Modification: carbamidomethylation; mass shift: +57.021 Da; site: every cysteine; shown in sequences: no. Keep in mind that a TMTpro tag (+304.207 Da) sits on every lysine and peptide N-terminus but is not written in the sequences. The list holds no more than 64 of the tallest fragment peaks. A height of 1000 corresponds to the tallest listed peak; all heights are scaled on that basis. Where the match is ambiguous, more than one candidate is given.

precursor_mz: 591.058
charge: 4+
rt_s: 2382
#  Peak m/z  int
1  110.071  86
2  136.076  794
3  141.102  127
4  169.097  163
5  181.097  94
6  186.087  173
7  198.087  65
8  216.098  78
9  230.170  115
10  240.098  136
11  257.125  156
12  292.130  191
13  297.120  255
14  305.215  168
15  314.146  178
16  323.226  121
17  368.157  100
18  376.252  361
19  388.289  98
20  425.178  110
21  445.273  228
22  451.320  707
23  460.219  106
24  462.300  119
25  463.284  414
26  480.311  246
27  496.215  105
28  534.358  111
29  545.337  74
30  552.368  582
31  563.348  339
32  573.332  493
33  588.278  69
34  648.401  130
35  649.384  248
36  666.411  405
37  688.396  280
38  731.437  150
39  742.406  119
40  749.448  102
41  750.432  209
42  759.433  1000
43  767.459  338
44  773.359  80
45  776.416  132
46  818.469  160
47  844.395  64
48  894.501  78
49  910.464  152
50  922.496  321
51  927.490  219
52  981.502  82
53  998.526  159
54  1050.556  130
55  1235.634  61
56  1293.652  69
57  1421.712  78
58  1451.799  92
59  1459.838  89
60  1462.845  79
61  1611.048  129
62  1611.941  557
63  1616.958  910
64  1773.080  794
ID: ASQPAYQQGQACTNTK
Est. probability: 0.99
PTMs: only the fixed ones | Formula: C87[13C]14H163N25[15N]4O33S | Monoisotopic mass: 2360.2040 Da | Explained intensity: 67% | Protein: [F-actin]-monooxygenase MICAL1 (Mical1, D3ZBP4) | Residues: 71-86 | Protein's organism: Rattus norvegicus
Fragment annotation: 136.08 is imm(Y); 141.10 is internal PA-CO; 169.10 is internal PA; 186.09 is internal QG; 198.09 is internal SQ-H2O; 216.10 is internal SQ; 257.13 is internal QQ; 292.13 is internal YQ; 305.22 is intact tag; 314.15 is internal QQG; 376.25 is b1; 445.27 is b2-H2O; 451.32 is y1; 460.22 is internal QPAY; 463.28 is b2; 534.36 is y2-H2O; 552.37 is y2; 563.35 is a3; 573.33 is b3-H2O; 588.28 is internal PAYQQ; 648.40 is y3-H2O; 649.38 is y3-NH3; 666.41 is y3; 688.40 is b4; 731.44 is a5; 742.41 is b5-NH3; 749.45 is y4-H2O; 750.43 is y4-NH3; 759.43 is b5; 767.46 is y4; 894.50 is a6; 910.46 is y5-NH3; 922.50 is b6; 927.49 is y5; 981.50 is y6-NH3; 998.53 is y6; 1050.56 is b7; 1235.63 is b9; 1293.65 is y9-H2O; 1421.71 is y10-H2O

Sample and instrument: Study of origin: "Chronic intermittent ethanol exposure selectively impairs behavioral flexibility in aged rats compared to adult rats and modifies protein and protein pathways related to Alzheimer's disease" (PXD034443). The sample originates from Rattus norvegicus. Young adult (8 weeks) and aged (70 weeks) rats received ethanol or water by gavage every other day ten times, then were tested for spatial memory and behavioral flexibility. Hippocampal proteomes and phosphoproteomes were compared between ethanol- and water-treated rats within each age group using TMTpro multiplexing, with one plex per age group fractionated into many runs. The sample: material: hippocampus; time: young adult (8 weeks old at start); tmt mix: ethanol gavage and water gavage rats; fraction: 2. Protease for the digest: trypsin. Instrument of acquisition: Q Exactive HF.